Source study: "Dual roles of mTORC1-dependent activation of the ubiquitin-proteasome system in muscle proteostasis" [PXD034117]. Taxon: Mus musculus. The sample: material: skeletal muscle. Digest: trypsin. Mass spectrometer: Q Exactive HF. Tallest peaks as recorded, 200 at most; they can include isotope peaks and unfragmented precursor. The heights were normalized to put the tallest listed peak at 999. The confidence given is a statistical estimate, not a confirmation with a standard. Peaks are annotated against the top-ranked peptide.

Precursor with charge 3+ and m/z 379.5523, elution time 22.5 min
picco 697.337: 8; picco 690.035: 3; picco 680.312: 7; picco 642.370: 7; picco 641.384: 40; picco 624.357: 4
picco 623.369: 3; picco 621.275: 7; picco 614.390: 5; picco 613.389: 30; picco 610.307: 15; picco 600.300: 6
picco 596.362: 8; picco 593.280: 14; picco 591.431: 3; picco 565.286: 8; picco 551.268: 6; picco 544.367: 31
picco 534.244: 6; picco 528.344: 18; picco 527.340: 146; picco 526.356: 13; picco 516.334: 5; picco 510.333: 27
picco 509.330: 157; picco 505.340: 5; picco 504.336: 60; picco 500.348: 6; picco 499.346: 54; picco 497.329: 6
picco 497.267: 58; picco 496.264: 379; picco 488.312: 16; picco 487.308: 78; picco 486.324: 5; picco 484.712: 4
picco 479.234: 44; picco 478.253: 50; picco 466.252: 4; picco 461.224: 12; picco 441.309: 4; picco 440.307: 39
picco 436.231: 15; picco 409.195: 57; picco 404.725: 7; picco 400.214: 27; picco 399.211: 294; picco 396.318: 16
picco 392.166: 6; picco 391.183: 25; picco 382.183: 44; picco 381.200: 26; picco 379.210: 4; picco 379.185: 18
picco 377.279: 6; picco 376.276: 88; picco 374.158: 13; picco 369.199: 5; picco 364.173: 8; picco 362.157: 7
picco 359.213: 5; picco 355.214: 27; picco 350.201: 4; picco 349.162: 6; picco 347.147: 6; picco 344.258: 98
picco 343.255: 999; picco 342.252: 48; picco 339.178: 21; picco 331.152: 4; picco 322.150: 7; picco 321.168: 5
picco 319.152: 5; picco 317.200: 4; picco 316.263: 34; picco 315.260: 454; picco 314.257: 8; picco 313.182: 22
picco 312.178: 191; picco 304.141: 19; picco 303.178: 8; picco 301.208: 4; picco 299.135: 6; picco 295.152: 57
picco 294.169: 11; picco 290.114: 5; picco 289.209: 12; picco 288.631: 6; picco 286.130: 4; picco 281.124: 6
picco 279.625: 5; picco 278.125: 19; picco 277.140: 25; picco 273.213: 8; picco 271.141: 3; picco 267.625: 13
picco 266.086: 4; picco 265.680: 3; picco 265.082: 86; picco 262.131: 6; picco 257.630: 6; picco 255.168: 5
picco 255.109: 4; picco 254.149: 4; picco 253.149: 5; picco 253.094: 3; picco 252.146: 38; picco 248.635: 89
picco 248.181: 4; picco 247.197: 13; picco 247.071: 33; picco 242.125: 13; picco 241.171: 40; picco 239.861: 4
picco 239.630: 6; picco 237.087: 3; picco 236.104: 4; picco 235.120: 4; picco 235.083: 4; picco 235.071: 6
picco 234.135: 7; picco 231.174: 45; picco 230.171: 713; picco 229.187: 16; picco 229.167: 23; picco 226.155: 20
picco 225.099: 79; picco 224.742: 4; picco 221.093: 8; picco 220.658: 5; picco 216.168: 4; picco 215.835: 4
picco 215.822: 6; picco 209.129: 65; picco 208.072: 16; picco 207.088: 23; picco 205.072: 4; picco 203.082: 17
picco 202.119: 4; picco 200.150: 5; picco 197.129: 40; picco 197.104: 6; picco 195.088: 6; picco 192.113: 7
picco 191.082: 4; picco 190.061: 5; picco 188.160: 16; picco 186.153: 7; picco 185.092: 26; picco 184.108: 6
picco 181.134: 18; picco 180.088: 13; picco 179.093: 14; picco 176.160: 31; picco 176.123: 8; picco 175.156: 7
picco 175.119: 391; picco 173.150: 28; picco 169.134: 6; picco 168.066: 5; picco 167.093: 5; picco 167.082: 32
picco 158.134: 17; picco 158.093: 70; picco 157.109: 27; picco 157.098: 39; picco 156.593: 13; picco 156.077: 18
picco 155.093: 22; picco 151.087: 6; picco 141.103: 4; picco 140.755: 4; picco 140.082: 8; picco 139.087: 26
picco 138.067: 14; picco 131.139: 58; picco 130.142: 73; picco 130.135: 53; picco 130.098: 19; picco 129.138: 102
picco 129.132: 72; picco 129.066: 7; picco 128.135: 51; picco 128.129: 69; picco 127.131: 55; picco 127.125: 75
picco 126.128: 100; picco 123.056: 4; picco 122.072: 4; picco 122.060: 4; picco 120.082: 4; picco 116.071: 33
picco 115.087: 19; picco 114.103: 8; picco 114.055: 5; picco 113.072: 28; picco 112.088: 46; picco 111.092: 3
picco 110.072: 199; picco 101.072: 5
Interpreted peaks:
175.119: y1
312.178: y2
156.593: y2++
399.211: y3
496.264: y4
248.635: y4++
610.307: y5
697.337: y6
343.255: b1
440.307: b2
527.340: b3
641.384: b4
157.109: y1-H2O
158.093: y1-NH3
294.169: y2-H2O
295.152: y2-NH3
381.200: y3-H2O
382.183: y3-NH3
478.253: y4-H2O
479.234: y4-NH3
239.630: y4-H2O++
593.280: y5-NH3
680.312: y6-NH3
509.330: b3-H2O
623.369: b4-H2O
624.357: b4-NH3
315.260: a1
499.346: a3
613.389: a4
157.098: int. PS-CO
167.082: int. PS-H2O
185.092: int. PS
197.104: int. SH-CO
207.088: int. SH-H2O
225.099: int. SH
281.124: int. PSN-H2O
299.135: int. PSN
304.141: int. PSH-H2O
322.150: int. PSH
110.072: imm(H)
112.088: imm(R-NH3)
230.171: tag ion
126.128: reporter
127.125: reporter
127.131: reporter
128.129: reporter
128.135: reporter
129.132: reporter
129.138: reporter
130.135: reporter
130.142: reporter
131.139: reporter
176.123: y1 isotope
231.174: tag ion isotope
313.182: y2 isotope
316.263: a1 isotope
344.258: b1 isotope
400.214: y3 isotope
441.309: b2 isotope
497.267: y4 isotope
500.348: a3 isotope
510.333: b3-H2O isotope
528.344: b3 isotope
614.390: a4 isotope
Hits:
  [+229.1629]-IPSNPSHR | secure, 99%
Mass error: +4.4 ppm | Share of listed intensity explained: 77% | Bond coverage: 7 of 7 | Observed mass: 1135.635 Da